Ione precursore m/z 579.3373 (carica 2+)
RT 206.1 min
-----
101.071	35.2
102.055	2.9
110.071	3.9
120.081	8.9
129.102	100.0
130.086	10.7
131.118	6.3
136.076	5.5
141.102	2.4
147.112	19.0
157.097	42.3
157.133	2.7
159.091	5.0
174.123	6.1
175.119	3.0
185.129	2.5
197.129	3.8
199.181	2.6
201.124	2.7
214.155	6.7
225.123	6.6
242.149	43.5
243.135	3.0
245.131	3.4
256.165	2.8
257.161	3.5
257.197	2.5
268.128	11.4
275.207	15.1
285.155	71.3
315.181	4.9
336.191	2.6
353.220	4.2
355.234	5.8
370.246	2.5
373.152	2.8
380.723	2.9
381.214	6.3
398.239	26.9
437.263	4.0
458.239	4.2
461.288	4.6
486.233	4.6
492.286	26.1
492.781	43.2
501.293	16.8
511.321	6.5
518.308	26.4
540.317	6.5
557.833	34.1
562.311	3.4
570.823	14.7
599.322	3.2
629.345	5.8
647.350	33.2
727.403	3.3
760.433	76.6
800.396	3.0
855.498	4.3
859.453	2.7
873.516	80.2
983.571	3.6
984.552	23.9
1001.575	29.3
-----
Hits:
1) [+43.0058]-IQILEGWKK - 0.99
Formula: C54H88N14O14 | Explained intensity: 87% | Bonds covered: 8 of 8 | Protein match: NAD(P)H dehydrogenase [quinone] 1 (NQO1, P15559) | Location: 202-210 | Species: Homo sapiens | Stretches of unproven order: none
Fragment annotation:
-----
101.071	35.2 [immonium Q]
102.055	2.9 [immonium E]
110.071	3.9 [?]
120.081	8.9 [?]
129.102	100.0 [a1]
130.086	10.7 [y1-NH3]
131.118	6.3 [?]
136.076	5.5 [?]
141.102	2.4 [?]
147.112	19.0 [y1]
157.097	42.3 [b1]
157.133	2.7 [?]
159.091	5.0 [immonium W]
174.123	6.1 [?]
175.119	3.0 [?]
185.129	2.5 [?]
197.129	3.8 [?]
199.181	2.6 [?]
201.124	2.7 [?]
214.155	6.7 [internal QI-CO]
225.123	6.6 [internal LE-H2O]
242.149	43.5 [internal QI]
243.135	3.0 [internal LE]
245.131	3.4 [?]
256.165	2.8 [?]
257.161	3.5 [a2]
257.197	2.5 [y2-H2O]
268.128	11.4 [b2-NH3]
275.207	15.1 [y2]
285.155	71.3 [b2]
315.181	4.9 [internal WK]
336.191	2.6 [?]
353.220	4.2 [?]
355.234	5.8 [internal QIL]
370.246	2.5 [a3]
373.152	2.8 [internal EGW]
380.723	2.9 [y6++]
381.214	6.3 [b3-NH3]
398.239	26.9 [b3]
437.263	4.0 [y7++]
458.239	4.2 [?]
461.288	4.6 [y3]
486.233	4.6 [internal LEGW]
492.286	26.1 [y8-H2O++]
492.781	43.2 [y8-NH3++]
501.293	16.8 [y8++]
511.321	6.5 [b4]
518.308	26.4 [y4]
540.317	6.5 [?]
557.833	34.1 [?]
562.311	3.4 [?]
570.823	14.7 [precursor-NH3++]
599.322	3.2 [?]
629.345	5.8 [y5-H2O]
647.350	33.2 [y5]
727.403	3.3 [?]
760.433	76.6 [y6]
800.396	3.0 [?]
855.498	4.3 [?]
859.453	2.7 [?]
873.516	80.2 [y7]
983.571	3.6 [y8-H2O]
984.552	23.9 [y8-NH3]
1001.575	29.3 [y8]
-----

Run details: Sample: Homo sapiens. Experimental condition: material: cell line; strain: 59M. Proteolytic enzyme: trypsin. MS/MS fragmentation: HCD.